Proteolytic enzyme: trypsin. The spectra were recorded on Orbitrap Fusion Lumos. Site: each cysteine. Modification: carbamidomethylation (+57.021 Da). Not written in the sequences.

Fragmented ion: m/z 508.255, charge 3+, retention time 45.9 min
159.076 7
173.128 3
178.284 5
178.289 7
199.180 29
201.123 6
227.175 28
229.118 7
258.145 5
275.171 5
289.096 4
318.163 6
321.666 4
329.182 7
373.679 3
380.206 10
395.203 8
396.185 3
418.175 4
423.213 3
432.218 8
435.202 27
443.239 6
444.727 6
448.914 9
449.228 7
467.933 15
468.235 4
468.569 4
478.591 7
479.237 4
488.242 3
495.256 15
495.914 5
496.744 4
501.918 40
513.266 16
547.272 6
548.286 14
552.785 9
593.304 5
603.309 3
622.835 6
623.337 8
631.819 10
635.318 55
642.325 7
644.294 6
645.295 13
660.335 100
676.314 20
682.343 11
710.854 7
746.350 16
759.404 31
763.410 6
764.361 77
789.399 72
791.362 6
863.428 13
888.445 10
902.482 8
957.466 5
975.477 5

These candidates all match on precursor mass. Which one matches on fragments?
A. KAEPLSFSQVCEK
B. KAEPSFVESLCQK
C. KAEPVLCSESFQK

B, sequence KAEPSFVESLCQK. Looking at matched b and y ions, we get 1 for A, 17 for B and 2 for C.

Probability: 99%
What each peak is: y2 = 275.17; y3 = 435.20; y4 = 548.29; y5 = 635.32; y5++ = 318.16; y6 = 764.36; y7 = 863.43; y7++ = 432.22; b3 = 329.18; b5 = 513.27; b6 = 660.34; b7 = 759.40; b7++ = 380.21; b8 = 888.45; b8++ = 444.73; b9 = 975.48; b9++ = 488.24; y2-NH3 = 258.15; y3-NH3 = 418.18; y6-H2O = 746.35; y6-H2O++ = 373.68; y7-H2O++ = 423.21; y8-H2O++ = 496.74; b5-H2O = 495.26; b6-H2O = 642.33; b6-H2O++ = 321.67; b9-H2O = 957.47; b9-H2O++ = 479.24; internal SL-CO = 173.13; internal SL = 201.12; internal VE = 229.12; internal CQ = 289.10